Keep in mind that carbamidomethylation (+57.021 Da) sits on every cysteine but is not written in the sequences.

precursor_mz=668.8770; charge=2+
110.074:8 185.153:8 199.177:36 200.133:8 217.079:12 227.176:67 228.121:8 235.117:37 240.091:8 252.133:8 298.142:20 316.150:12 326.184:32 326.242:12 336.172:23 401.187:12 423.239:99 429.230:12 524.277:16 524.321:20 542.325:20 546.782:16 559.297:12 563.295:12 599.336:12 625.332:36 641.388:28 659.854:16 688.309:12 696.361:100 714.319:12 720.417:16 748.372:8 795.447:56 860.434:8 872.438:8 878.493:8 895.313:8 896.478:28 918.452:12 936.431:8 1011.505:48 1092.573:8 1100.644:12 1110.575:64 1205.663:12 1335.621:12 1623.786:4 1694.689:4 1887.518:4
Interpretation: ILVDTVATTPHIG
Probability correct: 0.99
Molecular formula: C60H101N15O19
Calculated monoisotopic mass: 1335.7398 Da
Precursor error: -0.3 ppm
Matched intensity: 71%
Precursor neutral mass: 1335.739 Da
Residues whose order the peaks leave open: H11-G13
Assigned peaks: 696.361 -> y7+; 423.239 -> y4+; 227.176 -> b2+; 1110.575 -> y11+; 795.447 -> y8+; 1011.505 -> y10+; 235.117 -> internal-PH; 199.177 -> a2+; 625.332 -> y6+; 326.184 -> y3+; 641.388 -> b6+; 896.478 -> y9+; 298.142 -> internal-VDT-H2O; 542.325 -> b5+; 524.277 -> y5+; 546.782 -> y11-H2O++; 316.150 -> internal-VDT; 326.242 -> b3+; 1205.663 -> y12-H2O+; 110.074 -> immonium H; 1092.573 -> y11-H2O+

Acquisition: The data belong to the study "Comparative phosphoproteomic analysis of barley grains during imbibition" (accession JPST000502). The study asks how after-ripening, which reduces grain dormancy, changes phosphosignaling in barley embryos during water imbibition. Freshly harvested and after-ripened half-grains were imbibed for 0, 1, 3 and 10 h, and the phosphoproteomes of the dissected embryos were compared. Sample conditions: organism: Hordeum vulgare; strain: Golden Promise; material: embryo; extract: phosphopeptide enrichment (HAMMOC, titania). Digestion was done with trypsin. Instrument | TripleTOF 5600.